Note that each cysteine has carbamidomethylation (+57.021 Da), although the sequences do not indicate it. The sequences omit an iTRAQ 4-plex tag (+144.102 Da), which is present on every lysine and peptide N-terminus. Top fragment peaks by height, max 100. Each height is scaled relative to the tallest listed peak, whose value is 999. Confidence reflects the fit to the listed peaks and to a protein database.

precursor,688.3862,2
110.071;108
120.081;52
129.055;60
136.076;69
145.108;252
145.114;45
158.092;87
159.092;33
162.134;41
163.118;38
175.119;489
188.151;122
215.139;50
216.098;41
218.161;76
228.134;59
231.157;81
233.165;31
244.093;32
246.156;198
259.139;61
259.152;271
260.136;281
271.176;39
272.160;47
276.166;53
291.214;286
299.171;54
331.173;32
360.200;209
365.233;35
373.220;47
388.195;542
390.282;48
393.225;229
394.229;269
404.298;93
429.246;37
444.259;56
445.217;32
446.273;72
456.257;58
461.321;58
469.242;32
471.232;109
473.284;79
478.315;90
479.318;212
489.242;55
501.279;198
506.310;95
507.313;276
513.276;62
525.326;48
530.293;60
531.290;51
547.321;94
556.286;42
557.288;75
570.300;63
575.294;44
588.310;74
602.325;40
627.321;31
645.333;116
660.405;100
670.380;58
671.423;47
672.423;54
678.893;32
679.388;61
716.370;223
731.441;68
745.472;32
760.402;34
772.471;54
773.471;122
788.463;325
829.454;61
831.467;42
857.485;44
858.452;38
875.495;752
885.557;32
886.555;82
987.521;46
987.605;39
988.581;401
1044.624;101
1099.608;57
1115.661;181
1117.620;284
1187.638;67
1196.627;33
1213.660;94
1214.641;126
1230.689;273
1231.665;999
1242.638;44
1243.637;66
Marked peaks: 175.119 is y1 +R, 276.166 is y2 +T, 446.273 is y4 +GL, 547.321 is y5 +T, 660.405 is y6 +L, 731.441 is y7 +A, 788.463 is y8 +G, 875.495 is y9 +S, 988.581 is y10 +L, 1117.620 is y11 +E, 259.152 is b1 +N, 388.195 is b2 +E, 501.279 is b3 +L, 588.310 is b4 +S, 645.333 is b5 +G, 716.370 is b6 +A, 829.454 is b7 +L, 987.521 is b9 +TG, 158.092 is y1-NH3, 259.139 is y2-NH3, 429.246 is y4-NH3, 530.293 is y5-NH3, 857.485 is y9-H2O, 1099.608 is y11-H2O, 570.300 is b4-H2O, 627.321 is b5-H2O, 231.157 is a1, 360.200 is a2, 473.284 is a3, 679.388 is parent-H2O(2+), 215.139 is internal LT, 216.098 is internal SGA, 272.160 is internal LTG, 145.108 is tag ion
Rank 1: NELSGALTGLTR (prob. 0.99)
Chemical formula: C55[13C]3H102N17[15N]O20; Precursor mass error: -0.7 ppm; Matched intensity: 46%; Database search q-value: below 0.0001; Organism: Mus musculus; Precursor neutral mass: 1374.758 Da; Order taken from the database: none

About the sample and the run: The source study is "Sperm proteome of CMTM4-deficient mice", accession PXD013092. The sample analysed here came from Mus musculus. The sample: material: sperm; itraq mix: Cmtm4 knockout and wild type. Proteins were cut into peptides with trypsin. What were the spectra measured on? Q Exactive.